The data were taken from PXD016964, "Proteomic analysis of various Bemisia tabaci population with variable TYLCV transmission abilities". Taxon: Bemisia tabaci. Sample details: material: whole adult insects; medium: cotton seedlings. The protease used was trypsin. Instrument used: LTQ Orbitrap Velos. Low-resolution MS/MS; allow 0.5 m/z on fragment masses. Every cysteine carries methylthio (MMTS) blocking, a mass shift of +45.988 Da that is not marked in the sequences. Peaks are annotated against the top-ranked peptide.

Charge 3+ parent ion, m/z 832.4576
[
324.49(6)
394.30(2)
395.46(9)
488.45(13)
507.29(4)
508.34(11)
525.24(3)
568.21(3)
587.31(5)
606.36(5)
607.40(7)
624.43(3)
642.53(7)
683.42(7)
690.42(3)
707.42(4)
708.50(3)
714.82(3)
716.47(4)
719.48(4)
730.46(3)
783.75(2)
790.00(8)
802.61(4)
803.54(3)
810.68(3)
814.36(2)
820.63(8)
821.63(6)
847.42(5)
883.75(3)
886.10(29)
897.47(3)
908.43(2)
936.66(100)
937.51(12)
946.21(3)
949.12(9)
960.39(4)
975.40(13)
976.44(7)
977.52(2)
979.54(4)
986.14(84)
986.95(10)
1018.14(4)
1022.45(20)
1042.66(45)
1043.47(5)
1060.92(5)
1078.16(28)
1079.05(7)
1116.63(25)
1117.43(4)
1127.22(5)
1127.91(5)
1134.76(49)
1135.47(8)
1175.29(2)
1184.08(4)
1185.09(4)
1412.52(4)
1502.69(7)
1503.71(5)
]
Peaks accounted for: 587.31 -> y5+; 975.40 -> y8+ +PKY; 488.45 -> y8++; 716.47 -> y12++; 886.10 -> y15++ +LPE; 936.66 -> y16++ +T; 986.14 -> y17++ +V; 1042.66 -> y18++ +L; 1078.16 -> y19++ +A; 1134.76 -> y20++ +L; 1184.08 -> y21++ +V; 525.24 -> b5+; 624.43 -> b6+ +V; 394.30 -> b4-H2O+; 507.29 -> b5-H2O+; 508.34 -> b5-NH3+; 606.36 -> b6-H2O+; 607.40 -> b6-NH3+; 1116.63 -> b20-H2O++; 820.63 -> b8-H2O+ or y14-H2O++; 976.44 -> y8+ iso1
Best match: QVLALVTLPELLDDPKYPEDVK
Match confidence: 0.99
Other contenders: none in contention
Modifications: none
Mass error: -2.4 ppm
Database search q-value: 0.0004
Species: Bemisia tabaci